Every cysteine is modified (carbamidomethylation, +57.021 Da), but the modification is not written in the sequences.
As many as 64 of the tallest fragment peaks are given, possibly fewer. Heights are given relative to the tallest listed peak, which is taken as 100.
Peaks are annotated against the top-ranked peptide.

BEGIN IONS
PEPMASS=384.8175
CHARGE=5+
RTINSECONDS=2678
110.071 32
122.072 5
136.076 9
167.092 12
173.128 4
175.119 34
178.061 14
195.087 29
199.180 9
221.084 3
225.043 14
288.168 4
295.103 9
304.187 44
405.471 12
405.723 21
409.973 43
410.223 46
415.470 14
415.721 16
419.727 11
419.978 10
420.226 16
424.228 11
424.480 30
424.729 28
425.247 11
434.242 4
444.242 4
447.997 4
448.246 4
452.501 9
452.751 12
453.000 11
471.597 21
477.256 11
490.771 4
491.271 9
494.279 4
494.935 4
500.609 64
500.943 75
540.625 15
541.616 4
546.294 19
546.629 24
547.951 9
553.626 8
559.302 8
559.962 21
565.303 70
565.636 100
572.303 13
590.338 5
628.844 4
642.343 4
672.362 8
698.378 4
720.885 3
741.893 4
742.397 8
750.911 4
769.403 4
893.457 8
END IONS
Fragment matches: 175.119 y1 +R, 494.279 y3 +YR, 304.187 y4(2+) +L, 425.247 y6(2+) +LE, 490.771 y7(2+) +M, 572.303 y8(2+) +Y, 471.597 y10(3+) +LR, 500.609 y11(3+) +S, 546.294 y12(3+) +H, 565.303 y13(3+) +G, 477.256 y3-NH3, 590.338 y4-NH3, 698.378 y10-NH3(2+), 741.893 y11-NH3(2+), 199.180 a2, 110.071 imm(H), 136.076 imm(Y), 500.943 y11(3+) isotope, 546.629 y12(3+) isotope, 565.636 y13(3+) isotope
Sequence: LLGHSLRYMLELYRR
Estimated confidence: almost certain
Next best: nothing close
Elemental formula: C87H142N26O21S
Precursor error: -2.7 ppm
Bond coverage: 10 of 14
Source protein: Bone morphogenetic protein 15 (BMP15, O95972)
Location: 62-76
Precursor neutral mass: 1919.051 Da
Order not shown by the fragments: L6-R7, L10-E11, Y13-R14

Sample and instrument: Sample origin: Homo sapiens. The peptides result from digestion with trypsin. Dissociation method: HCD.